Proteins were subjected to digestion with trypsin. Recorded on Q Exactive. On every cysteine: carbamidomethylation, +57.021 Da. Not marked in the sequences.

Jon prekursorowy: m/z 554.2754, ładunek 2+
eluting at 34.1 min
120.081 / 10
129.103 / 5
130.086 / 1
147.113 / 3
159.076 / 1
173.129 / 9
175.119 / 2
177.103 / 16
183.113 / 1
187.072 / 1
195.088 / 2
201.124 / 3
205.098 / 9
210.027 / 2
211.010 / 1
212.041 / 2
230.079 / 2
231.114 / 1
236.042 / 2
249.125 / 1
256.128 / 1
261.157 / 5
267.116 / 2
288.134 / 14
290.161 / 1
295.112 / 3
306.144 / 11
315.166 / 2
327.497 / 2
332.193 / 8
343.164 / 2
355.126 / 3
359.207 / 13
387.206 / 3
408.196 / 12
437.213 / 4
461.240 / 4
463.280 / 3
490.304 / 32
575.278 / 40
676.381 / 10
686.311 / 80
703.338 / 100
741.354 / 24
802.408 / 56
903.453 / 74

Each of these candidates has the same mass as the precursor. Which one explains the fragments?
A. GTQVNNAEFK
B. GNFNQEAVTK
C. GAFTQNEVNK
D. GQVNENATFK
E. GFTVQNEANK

Option: E; peptide: GFTVQNEANK.

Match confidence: 0.99
Peak annotations:
ion	m/z
F immonium	120.08
y(1)-H2O	129.10
y(1)-NH3	130.09
y(1)	147.11
internal TV-CO	173.13
a(2)	177.10
internal TV-H2O	183.11
internal TV	201.12
b(2)	205.10
internal FT-H2O	231.11
internal FT	249.13
y(2)	261.16
b(3)-H2O	288.13
b(3)	306.14
y(3)-NH3	315.17
y(3)	332.19
y(6)-H2O++	343.16
b(4)-H2O	387.21
y(4)	461.24
y(5)	575.28
y(6)-NH3	686.31
y(6)	703.34
y(7)	802.41
y(8)	903.45